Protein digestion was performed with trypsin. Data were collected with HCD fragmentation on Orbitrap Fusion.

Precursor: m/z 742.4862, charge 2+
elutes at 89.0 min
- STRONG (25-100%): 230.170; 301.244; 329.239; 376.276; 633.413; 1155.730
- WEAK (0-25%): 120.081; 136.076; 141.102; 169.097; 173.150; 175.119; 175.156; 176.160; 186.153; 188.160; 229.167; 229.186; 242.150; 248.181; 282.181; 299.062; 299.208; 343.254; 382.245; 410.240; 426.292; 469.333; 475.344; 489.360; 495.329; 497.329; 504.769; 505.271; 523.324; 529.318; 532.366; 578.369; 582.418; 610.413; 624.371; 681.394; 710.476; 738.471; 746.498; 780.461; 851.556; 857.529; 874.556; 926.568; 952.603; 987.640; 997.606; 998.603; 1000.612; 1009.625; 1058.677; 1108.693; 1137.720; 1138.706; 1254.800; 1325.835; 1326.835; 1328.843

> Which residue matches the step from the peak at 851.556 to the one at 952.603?
Measured gap 101.047 versus residue mass 101.048: a match to threonine (T).

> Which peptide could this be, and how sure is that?
[+229.1629]-VPALQLTGVK[+229.1629]
Certainty: almost certain, 99%

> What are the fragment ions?
141.102 (int. PA-CO), 169.097 (int. PA), 230.170 (tag ion), 242.150 (int. LQ), 282.181 (int. PAL), 301.244 (a1), 329.239 (b1), 376.276 (y1), 410.240 (int. PALQ), 426.292 (b2), 469.333 (a3), 475.344 (y2), 497.329 (b3), 523.324 (int. PALQL), 532.366 (y3), 578.369 (y9^2+), 582.418 (a4), 610.413 (b4), 624.371 (int. PALQLT), 633.413 (y4), 710.476 (a5), 738.471 (b5), 746.498 (y5), 851.556 (b6), 857.529 (y6-NH3), 874.556 (y6), 952.603 (b7), 987.640 (y7), 1009.625 (b8), 1058.677 (y8), 1108.693 (b9), 1137.720 (y9-H2O), 1138.706 (y9-NH3), 1155.730 (y9)

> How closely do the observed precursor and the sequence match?
The theoretical m/z is 742.4842, which gives an error of +2.6 ppm.

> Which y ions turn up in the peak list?
y1, y2, y3, y4, y5, y6, y7, y8 and y9.